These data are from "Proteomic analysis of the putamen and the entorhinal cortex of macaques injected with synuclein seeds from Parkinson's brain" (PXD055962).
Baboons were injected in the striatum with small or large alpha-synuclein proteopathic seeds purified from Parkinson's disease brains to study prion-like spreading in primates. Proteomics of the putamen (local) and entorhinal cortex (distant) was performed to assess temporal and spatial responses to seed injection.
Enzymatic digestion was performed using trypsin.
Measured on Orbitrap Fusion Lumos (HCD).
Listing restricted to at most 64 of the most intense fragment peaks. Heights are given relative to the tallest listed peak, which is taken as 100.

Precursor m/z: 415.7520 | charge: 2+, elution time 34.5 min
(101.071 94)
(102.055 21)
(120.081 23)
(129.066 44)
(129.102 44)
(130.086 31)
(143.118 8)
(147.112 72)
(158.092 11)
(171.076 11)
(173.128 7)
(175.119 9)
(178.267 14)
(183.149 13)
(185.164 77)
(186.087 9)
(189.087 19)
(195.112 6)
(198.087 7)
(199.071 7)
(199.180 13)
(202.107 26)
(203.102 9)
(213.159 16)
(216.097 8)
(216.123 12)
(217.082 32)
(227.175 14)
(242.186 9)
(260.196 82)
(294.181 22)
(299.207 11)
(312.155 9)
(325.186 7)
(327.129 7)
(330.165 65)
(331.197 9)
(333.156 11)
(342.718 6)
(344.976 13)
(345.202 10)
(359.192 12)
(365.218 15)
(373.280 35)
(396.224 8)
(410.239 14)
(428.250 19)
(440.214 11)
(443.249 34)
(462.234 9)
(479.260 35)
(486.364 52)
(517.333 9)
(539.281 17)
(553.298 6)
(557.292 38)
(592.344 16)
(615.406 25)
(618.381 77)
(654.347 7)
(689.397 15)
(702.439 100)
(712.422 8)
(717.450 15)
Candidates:
- GASEIILK, possible
- GASEILLK, possible
Leucine and isoleucine cannot be told apart here.
Measured neutral mass: 829.489 Da
Annotation under the best match: y6+ at 702.439, a2+ at 101.071, y2+ at 260.196, y1+ at 147.112, internal SEI at 330.165, y4+ at 486.364, y1-H2O+ at 129.102, b2+ at 129.066, y3+ at 373.280, internal SEII at 443.249, y1-NH3+ at 130.086, y5+ at 615.406, imm. E at 102.055, b5-H2O+ at 440.214, y2-H2O+ at 242.186, internal SEI-H2O at 312.155, b3+ at 216.097, b4-H2O+ at 327.129, b3-H2O+ at 198.087, y6-H2O++ at 342.718, b6-H2O+ at 553.298
Probably mixed in: KAVEEPLNAFK/3 at m/z 415.90, with y2+ at 294.181, b3+ at 299.207, y3+ at 365.218, b4+ at 428.250, y4+ at 479.260, b5+ at 557.292, y5+ at 592.344, b6+ at 654.347, y6+ at 689.397